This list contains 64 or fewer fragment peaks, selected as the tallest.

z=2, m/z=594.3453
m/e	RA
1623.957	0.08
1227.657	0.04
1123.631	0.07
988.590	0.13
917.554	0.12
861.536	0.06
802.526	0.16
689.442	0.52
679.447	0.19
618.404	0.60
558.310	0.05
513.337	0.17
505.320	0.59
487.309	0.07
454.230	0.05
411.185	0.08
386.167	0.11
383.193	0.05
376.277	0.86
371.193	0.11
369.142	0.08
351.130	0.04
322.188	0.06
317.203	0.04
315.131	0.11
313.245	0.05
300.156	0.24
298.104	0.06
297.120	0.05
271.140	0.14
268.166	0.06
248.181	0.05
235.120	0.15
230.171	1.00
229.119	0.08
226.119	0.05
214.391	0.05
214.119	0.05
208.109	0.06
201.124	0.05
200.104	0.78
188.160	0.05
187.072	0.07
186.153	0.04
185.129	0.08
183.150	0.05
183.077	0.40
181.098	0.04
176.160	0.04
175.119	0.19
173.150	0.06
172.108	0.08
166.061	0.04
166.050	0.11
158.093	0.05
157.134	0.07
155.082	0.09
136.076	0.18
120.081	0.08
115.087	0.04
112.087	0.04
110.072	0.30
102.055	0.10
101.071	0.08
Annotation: cleaved tag 230.171, y1 376.277, b2 200.104, y3 618.404, y2 505.320, y4 689.442, b2-NH3 183.077, int. ADL 300.156, y5 802.526, b3 271.140, y7 988.590, y6 917.554, int. QAD 315.131, b4 386.167, int. ADLA 371.193, Imm-E 102.055, int. LA 185.129, Imm-Q 101.071, a2 172.108, int. DL 229.119, b4-NH3 369.142, y2-H2O 487.309, int. LA-CO 157.134, int. AD 187.072, int. DL-CO 201.124
Proposed sequence: AQADLALEK(tmt) (secure)
Modified residues: a TMT 6/10/11-plex tag on K9; Formula: C49[13C]4H91N12[15N]O17; Explained intensity: 69%; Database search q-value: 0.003; Protein: Nuclear mitotic apparatus protein 1 (NUMA1, Q14980); Measured neutral mass: 1186.676 Da

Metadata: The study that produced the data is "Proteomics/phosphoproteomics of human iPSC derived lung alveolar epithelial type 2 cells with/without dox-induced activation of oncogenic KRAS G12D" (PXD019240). Taxonomy: Homo sapiens. Sample conditions: strain: iPSC line with NKX2-1 GFP and SFTPC tdTomato reporters; material: iPSC-derived alveolar epithelial type 2 cells; genotype: doxycycline-inducible KRAS G12D in AAVS1; extract: whole proteome; tmt mix: doxycycline vs vehicle. For digestion, trypsin was used. Analysis was carried out on Q Exactive HF-X. These are deconvoluted peaks, so an ion of higher charge, the precursor included, can appear at its 1+ m/z.